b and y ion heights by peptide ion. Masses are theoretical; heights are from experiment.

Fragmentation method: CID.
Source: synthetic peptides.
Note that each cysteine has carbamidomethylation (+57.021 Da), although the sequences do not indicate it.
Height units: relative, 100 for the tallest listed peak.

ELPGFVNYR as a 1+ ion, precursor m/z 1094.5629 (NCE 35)
338.182[2] "y2"
452.225[2] "y3"
544.277[1] "b5"
551.294[2] "y4"
643.345[3] "b6"
698.362[2] "y5"
755.383[4] "y6"
757.388[1] "b7"
852.436[20] "y7"
920.451[2] "b8"
965.520[100] "y8"

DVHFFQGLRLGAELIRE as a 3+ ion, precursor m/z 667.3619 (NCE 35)
352.162[11] "b3"
499.230[5] "b4"
528.812[4] "y9++"
530.330[4] "y4"
550.785[4] "b9++"
607.327[1] "b10++"
613.864[8] "y11++"
635.838[1] "b11++"
646.298[3] "b5"
677.894[11] "y12++"
730.409[1] "y6"
735.878[4] "b13++"
751.428[60] "y13++"
774.357[1] "b6"
787.431[3] "y7"
792.420[1] "b14++"
824.962[100] "y14++"
893.492[20] "y15++"
900.515[3] "y8"
927.013[3] "b16++"

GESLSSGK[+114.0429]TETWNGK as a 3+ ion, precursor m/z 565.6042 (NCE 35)
187.071[7] "b2"
204.134[1] "y2"
274.103[4] "b3"
303.156[1] "y5++"
318.177[2] "y3"
387.187[5] "b4"
418.201[8] "y7++"
430.709[1] "b8++"
474.219[5] "b5"
481.233[5] "b9++"
504.257[10] "y4"
539.270[10] "y8++"
545.754[8] "b10++"
596.278[9] "b11++"
605.304[16] "y5"
611.297[12] "y10++"
618.273[3] "b7"
654.813[36] "y11++"
689.318[1] "b12++"
711.355[14] "y12++"
734.347[100] "y6"
746.339[26] "b13++"
754.871[54] "y13++"
774.850[12] "b14++"
819.392[1] "y14++"
835.394[6] "y7"
860.411[3] "b8"
961.458[1] "b9"

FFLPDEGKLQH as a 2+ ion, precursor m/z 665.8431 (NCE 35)
295.144[34] "b2"
397.219[3] "y3"
408.228[9] "b3"
413.706[2] "y7++"
462.233[33] "y8++"
518.775[45] "y9++"
525.314[1] "y4"
582.336[6] "y5"
588.308[1] "b10++"
592.309[5] "y10++"
620.308[3] "b5"
711.378[7] "y6"
749.350[2] "b6"
826.405[5] "y7"
923.458[100] "y8"
934.467[1] "b8"
1036.542[9] "y9"
1047.551[2] "b9"
1175.609[12] "b10"

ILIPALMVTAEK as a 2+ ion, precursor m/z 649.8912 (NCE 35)
227.175[25] "b2"
340.259[19] "b3"
347.193[1] "y3"
448.240[2] "y4"
480.265[22] "y9++"
508.349[2] "b5"
536.807[35] "y10++"
547.309[2] "y5"
593.349[3] "y11++"
621.433[8] "b6"
678.349[4] "y6"
752.474[1] "b7"
791.433[3] "y7"
851.542[2] "b8"
862.470[1] "y8"
959.523[100] "y9"
1072.607[14] "y10"
1152.670[1] "b11"

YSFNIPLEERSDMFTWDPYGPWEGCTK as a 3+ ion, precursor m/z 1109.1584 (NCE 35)
465.213[2] "y4"
467.708[1] "y8++"
512.214[2] "b4"
594.255[1] "y5"
597.766[7] "y10++"
625.298[8] "b5"
655.280[2] "y11++"
726.344[1] "b12++"
748.319[2] "y12++"
798.843[1] "y13++"
865.398[3] "b14++"
872.377[2] "y14++"
877.387[7] "y7"
915.922[6] "b15++"
934.409[12] "y8"
937.897[4] "y15++"
964.477[1] "b8"
995.411[3] "y16++"
1008.962[4] "b16++"
1038.927[2] "y17++"
1066.475[30] "b17++"
1093.520[3] "b9"
1097.472[3] "y9"
1181.499[4] "y19++"
1194.525[40] "y10"
1196.533[14] "b19++"
1225.044[2] "b20++"
1246.020[2] "y20++"
1249.621[2] "b10"
1302.562[2] "y21++"
1309.552[14] "y11"
1336.653[1] "b11"
1351.089[100] "y22++"
1366.610[1] "b22++"
1407.630[7] "y23++"
1431.131[5] "b23++"
1451.680[3] "b12"
1459.642[1] "b24++"
1464.652[6] "y24++"
1495.631[5] "y12"
1538.186[2] "y25++"
1539.657[2] "b25++"
1581.702[2] "y26++"
1582.721[3] "b13"
1596.679[3] "y13"
1729.789[3] "b14"

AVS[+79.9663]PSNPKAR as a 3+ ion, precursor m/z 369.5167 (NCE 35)
171.113[7] "b2"
175.119[9] "y1"
236.156[1] "y4++"
293.177[3] "y5++"
336.693[35] "y6++"
338.111[100] "b3"
385.219[16] "y7++"
431.197[1] "b8++"
435.164[1] "b4"
466.716[11] "b9++"
468.719[41] "y8++"
471.304[2] "y4"
518.253[2] "y9++"